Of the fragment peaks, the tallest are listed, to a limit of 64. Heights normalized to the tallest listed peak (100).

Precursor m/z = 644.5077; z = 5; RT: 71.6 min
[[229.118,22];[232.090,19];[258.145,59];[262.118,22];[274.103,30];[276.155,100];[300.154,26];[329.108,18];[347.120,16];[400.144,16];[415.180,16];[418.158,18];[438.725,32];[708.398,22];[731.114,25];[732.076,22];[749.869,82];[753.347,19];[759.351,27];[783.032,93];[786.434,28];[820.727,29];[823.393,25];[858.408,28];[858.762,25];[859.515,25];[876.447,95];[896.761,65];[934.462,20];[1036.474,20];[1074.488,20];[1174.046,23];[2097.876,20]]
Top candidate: SGSDALDLIAKDEEEFNK[+114.0429]EHPFIQDEK
Match probability: 90%
Elemental formula: C139H212N36O52 | Monoisotopic mass: 3217.5051 Da | Explained intensity: 81% | Backbone bonds with an ion: 12 of 26 | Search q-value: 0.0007 | Protein: Centrosomal protein 192 (Cep192, E9Q4Y4) | Protein positions: 505-531 | Taxon: Mus musculus | Stretches of unproven order: S1-S3, A10-K11, D12-E15, N17-H20, P21-D25, E26-K27
Annotated peaks: 276.155 (y2); 876.447 (y7); 783.032 (y18+++); 749.869 (y11++); 896.761 (y21+++); 258.145 (y2-H2O); 438.725 (y7++); 274.103 (internal-SDA); 820.727 (y19+++); 858.408 (y20+++); 759.351 (b8); 300.154 (internal-DAL); 823.393 (y12++); 1174.046 (y18++); 229.118 (internal-LD); 262.118 (internal-FN); 934.462 (y22+++); 1074.488 (y16++); 232.090 (b3); 329.108 (b4-H2O); 418.158 (b5); 400.144 (b5-H2O); 415.180 (internal-DALD); 347.120 (b4)

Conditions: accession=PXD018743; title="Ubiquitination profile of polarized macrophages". The material is from Mus musculus. Recorded for this sample: material: macrophages; treatment: vehicle (PBS); extract: K-ε-GG ubiquitin remnant peptide enrichment. The digesting enzyme was trypsin. Instrument and fragmentation method: Q Exactive, HCD.